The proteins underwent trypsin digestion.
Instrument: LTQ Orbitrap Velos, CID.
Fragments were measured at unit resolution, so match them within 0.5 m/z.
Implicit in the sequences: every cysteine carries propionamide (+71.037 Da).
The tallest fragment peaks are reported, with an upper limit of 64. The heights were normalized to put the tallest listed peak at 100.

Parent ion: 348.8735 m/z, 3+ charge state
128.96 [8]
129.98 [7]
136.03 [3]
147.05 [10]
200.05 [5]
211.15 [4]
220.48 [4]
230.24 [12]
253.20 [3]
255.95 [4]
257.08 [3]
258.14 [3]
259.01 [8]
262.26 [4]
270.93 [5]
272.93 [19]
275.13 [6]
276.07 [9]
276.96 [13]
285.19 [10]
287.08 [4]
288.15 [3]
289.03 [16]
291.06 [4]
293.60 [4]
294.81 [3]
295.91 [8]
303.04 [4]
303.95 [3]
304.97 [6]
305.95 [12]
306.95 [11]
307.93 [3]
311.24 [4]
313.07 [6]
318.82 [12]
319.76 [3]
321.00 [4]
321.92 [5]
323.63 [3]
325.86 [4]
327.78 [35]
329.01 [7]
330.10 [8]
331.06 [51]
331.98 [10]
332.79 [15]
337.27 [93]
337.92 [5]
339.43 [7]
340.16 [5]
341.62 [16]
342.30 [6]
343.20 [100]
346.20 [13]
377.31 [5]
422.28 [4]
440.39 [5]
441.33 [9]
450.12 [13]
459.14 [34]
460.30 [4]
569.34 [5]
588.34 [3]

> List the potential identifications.
1) KKAEELAQK - almost certain, 99%

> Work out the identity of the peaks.
prec-H2O+++ (343.20); y(4) or y(8)++ (459.14); y(3) (346.20); y(4)++ (230.24); y(1) (147.05); y(2) (275.13); y(5) (588.34)

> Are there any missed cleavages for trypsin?
Missed sites: 2, after K1 and K2.

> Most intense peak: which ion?
m/z 343.20, ion prec-H2O+++, the whole peptide after loss of water.